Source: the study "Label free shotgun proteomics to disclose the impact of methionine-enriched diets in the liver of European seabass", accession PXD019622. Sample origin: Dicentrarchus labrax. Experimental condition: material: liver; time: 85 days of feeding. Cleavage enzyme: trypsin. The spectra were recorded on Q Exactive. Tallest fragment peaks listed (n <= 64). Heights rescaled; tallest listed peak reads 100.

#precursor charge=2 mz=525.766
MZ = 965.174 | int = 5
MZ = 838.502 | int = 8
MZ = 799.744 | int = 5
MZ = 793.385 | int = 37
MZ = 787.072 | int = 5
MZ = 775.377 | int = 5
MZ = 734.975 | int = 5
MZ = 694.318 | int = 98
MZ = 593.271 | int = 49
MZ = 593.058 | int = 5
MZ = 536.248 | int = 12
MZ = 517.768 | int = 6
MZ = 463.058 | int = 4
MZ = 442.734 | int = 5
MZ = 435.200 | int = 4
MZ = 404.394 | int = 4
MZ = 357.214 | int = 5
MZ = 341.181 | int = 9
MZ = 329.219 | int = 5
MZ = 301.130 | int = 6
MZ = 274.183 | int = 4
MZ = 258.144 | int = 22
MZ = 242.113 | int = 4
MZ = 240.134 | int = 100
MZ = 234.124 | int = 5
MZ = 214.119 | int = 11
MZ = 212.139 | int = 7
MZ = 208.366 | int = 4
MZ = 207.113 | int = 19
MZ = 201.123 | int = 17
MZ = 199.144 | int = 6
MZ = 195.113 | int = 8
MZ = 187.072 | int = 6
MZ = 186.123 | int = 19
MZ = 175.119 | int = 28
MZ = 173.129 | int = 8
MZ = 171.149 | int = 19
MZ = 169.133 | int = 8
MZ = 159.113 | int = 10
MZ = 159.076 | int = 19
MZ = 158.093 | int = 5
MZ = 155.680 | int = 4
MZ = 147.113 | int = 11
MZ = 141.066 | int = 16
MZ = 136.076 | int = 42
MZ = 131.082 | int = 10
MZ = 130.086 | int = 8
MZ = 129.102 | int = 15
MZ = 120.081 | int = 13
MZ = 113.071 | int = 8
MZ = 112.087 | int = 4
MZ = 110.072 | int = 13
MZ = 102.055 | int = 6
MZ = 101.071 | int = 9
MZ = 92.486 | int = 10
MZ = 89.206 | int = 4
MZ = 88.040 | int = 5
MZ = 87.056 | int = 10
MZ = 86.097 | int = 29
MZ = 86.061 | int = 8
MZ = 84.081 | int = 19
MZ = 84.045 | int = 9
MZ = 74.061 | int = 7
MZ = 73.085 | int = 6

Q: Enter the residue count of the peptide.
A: Peptide length = 10 residues.

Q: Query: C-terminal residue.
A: Arginine (R).

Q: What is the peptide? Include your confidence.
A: GTVVTGTMER
Match confidence: 0.99
Alternatives: none

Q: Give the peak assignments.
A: imm(T) 74.061, imm(E-H2O) 84.045, imm(E) 102.055, imm(R-NH3) 112.087, a2 131.082, b2-H2O 141.066, y1-NH3 158.093, b2 159.076, internal VV-CO 171.149, internal TV-CO 173.129, y1 175.119, internal VV 199.144, internal TV 201.123, b3-H2O 240.134, b3 258.144, a4 329.219, b4 357.214, y3 435.200, y4 536.248, y5 593.271, y6 694.318, y7-H2O 775.377, y7 793.385

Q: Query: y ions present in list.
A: y1, y3, y4, y5, y6 and y7.

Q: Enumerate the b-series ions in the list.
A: b2, b3 and b4.

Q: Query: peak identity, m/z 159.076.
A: The identity of the m/z 159.076 peak is b2: the first 2 residues (GT), charge 1+.